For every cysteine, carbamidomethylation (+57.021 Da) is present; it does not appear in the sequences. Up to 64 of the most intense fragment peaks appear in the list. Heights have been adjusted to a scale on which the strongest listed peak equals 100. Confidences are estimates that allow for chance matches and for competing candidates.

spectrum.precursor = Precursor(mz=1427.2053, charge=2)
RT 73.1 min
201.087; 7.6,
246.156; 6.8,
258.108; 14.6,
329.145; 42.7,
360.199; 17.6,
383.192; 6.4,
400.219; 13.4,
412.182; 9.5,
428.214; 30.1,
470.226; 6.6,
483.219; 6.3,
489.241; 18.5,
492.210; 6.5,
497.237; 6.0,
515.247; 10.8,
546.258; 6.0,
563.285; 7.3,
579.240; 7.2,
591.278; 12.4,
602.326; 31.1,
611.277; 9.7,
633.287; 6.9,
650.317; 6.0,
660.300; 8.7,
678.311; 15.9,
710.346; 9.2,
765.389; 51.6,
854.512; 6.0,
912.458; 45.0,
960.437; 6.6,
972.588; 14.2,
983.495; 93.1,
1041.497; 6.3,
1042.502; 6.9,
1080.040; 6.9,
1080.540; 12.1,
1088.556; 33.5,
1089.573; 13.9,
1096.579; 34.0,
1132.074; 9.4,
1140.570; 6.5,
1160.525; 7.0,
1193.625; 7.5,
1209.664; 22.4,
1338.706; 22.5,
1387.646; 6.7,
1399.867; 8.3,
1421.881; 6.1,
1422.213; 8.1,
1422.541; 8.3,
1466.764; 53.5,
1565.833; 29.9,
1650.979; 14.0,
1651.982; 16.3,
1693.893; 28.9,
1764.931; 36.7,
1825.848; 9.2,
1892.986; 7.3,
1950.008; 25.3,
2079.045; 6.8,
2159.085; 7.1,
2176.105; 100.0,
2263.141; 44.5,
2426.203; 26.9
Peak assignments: 246.16 -> y2 | 360.20 -> y3 | 489.24 -> y4 | 602.33 -> y5 | 765.39 -> y6 | 912.46 -> y7 | 983.50 -> y8 | 1096.58 -> y9 | 1209.66 -> y10 | 1338.71 -> y11 | 1466.76 -> y12 | 1565.83 -> y13 | 1693.89 -> y14 | 1764.93 -> y15 | 1892.99 -> y16 | 1950.01 -> y17 | 2079.05 -> y18 | 2176.11 -> y19 | 1088.56 -> y19++ | 2263.14 -> y20 | 1132.07 -> y20++ | 2426.20 -> y21 | 258.11 -> b3 | 329.15 -> b4 | 428.21 -> b5 | 591.28 -> b6 | 678.31 -> b7 | 1160.53 -> b12 | 1387.65 -> b14 | 2159.09 -> y19-NH3 | 1080.04 -> y19-NH3++ | 660.30 -> b7-H2O | 400.22 -> a5 | 563.29 -> a6 | 650.32 -> a7 | 201.09 -> internal-AE | 412.18 -> internal-PEGQ | 483.22 -> internal-PEGQA | 611.28 -> internal-PEGQAQ | 1080.54 -> y19-NH3++ isotope
Assignment: GAEAVYSPEGQAQVQELIAFYLENAR
Est. probability: 0.99
Also possible: none in contention
Calculated mass: 2852.3981 Da | Mass error: -0.7 ppm | Explained intensity: 83% | Bond coverage: 22 of 25 | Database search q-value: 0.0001 | Measured neutral mass: 2852.396 Da | Order taken from the database: G1-E3, A25-R26

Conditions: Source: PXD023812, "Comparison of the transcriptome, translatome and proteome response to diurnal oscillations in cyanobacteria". The sample originates from Synechocystis sp. PCC 6803 substr. GT-I. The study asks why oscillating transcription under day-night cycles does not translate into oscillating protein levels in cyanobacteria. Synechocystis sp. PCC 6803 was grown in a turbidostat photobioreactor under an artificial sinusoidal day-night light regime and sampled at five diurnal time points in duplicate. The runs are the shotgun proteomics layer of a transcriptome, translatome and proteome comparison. The sample: strain: PCC 6803 substrain GT-I; material: cells; medium: BG-11; setting: turbidostat photobioreactor, artificial day-night light regime, 7% CO2. Enzyme used for proteolysis: trypsin. Fragmentation by HCD; spectra measured on Q Exactive HF.